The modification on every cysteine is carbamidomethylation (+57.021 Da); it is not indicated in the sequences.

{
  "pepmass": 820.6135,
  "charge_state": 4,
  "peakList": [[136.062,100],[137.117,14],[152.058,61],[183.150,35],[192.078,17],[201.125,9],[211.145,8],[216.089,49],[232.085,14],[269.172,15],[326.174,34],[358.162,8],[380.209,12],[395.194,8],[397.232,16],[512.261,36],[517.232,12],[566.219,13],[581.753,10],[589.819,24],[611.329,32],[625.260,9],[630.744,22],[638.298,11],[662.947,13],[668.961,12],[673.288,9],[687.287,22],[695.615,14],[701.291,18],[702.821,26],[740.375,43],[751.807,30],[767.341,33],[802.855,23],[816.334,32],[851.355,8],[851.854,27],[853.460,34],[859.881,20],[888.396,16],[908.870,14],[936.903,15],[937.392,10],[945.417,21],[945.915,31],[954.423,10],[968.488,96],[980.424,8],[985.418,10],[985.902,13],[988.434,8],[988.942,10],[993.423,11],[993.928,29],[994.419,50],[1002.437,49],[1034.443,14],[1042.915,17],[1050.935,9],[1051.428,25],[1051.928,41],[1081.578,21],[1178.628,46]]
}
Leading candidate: R[Label:13C(6)15N(4)]ER[Label:13C(6)15N(4)]EES[Phospho]EDELEEANGNNPIDIEVDQNK[Label:13C(6)15N(2)] (confidence 99%)
PTMs: a heavy SILAC label on R1, a heavy SILAC label on R3, phosphorylation on S6 and a heavy SILAC label on K27
Formula: C109[13C]18H204N29[15N]10O59P
Calculated monoisotopic mass: 3278.4207 Da
Explained intensity: 71%
Bond coverage: 18 of 26
Protein match: REST corepressor 1 (RCOR1, Q9UKL0)
Species: Homo sapiens
Precursor neutral mass: 3278.425 Da
Order not fixed by the main ion series: R1-D8, N26-K27
Ion assignments: 137.117 (y1-H2O) | 183.150 (internal PI-CO) | 211.145 (internal PI) | 269.172 (y2) | 326.174 (internal PID) | 358.162 (internal DEL) | 380.209 (y3-NH3) | 395.194 (b6-H3PO4²⁺) | 397.232 (y3) | 512.261 (y4) | 517.232 (b8-H3PO4²⁺) | 566.219 (b8²⁺) | 581.753 (b9-H3PO4²⁺) | 589.819 (y10²⁺) | 611.329 (y5) | 625.260 (b15³⁺) | 630.744 (b9²⁺) | 638.298 (b10-H3PO4²⁺) | 687.287 (b10²⁺) | 701.291 (b17³⁺) | 702.821 (b11-H3PO4²⁺) | 740.375 (y6) | 751.807 (b11²⁺) | 767.341 (b12-H3PO4²⁺) | 802.855 (b13-H3PO4²⁺) | 816.334 (b12²⁺) | 851.854 (b13²⁺) | 853.460 (y7) | 859.881 (b14-H3PO4²⁺) | 888.396 (b15-H3PO4²⁺) | 908.870 (b14²⁺) | 937.392 (b15²⁺) | 945.417 (b16-H3PO4²⁺) | 945.915 (b16-H3PO4²⁺ M+1) | 968.488 (y8) | 985.902 (b16-NH3²⁺) | 994.419 (b16²⁺) | 1002.437 (b17-H3PO4²⁺) | 1042.915 (b17-NH3²⁺) | 1051.428 (b17²⁺) | 1051.928 (b17²⁺ M+1) | 1081.578 (y9) | 1178.628 (y10)

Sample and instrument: Sample origin: Homo sapiens. MS/MS acquired on Orbitrap Fusion.